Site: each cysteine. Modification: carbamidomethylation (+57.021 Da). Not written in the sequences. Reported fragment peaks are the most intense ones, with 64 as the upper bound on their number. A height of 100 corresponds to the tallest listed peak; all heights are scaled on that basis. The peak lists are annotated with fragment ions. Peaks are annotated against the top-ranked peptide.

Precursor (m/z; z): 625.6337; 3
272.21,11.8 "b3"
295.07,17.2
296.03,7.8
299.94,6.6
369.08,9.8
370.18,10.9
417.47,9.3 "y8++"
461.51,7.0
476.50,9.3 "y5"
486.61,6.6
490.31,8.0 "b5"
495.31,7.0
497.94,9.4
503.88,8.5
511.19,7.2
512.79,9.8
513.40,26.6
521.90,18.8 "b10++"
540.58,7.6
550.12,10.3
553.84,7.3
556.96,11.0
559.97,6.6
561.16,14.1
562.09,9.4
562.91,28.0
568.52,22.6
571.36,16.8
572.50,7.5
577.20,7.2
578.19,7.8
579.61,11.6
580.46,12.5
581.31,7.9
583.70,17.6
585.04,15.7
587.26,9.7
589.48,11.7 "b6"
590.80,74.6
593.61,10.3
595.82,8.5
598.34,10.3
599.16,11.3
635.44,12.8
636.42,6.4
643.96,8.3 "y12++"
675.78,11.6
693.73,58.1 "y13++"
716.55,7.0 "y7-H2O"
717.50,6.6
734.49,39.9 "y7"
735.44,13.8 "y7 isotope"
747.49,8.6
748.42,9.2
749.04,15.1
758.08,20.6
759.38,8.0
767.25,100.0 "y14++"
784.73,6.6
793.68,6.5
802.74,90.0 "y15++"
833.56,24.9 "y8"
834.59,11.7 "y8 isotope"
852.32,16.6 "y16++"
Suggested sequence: GDVAFVQHSTVEENTGGK (prob. 99%)
Mods: none
Elemental formula: C79H123N23O30
Monoisotopic mass: 1873.8806 Da
Bonds covered: 8 of 17
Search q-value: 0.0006
Source protein: Ovotransferrin (TF, A0A8V0ZZF1)
Location: 551-568
Protein's organism: Gallus gallus
Precursor neutral mass: 1873.879 Da
Order not fixed by the main ion series: G1-D2, Q7-T10, N14-K18

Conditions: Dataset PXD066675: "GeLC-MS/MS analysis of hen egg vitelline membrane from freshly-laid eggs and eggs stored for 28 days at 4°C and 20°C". The sample was taken from Gallus gallus. Recorded for this sample: strain: Lohmann Tradition laying hens; material: egg vitelline membrane; time: 28 days storage; treatment: storage at 20 °C. Digestion: trypsin. The experiment used LTQ Orbitrap Velos as its mass spectrometer. Low-resolution MS/MS; allow 0.5 m/z on fragment masses.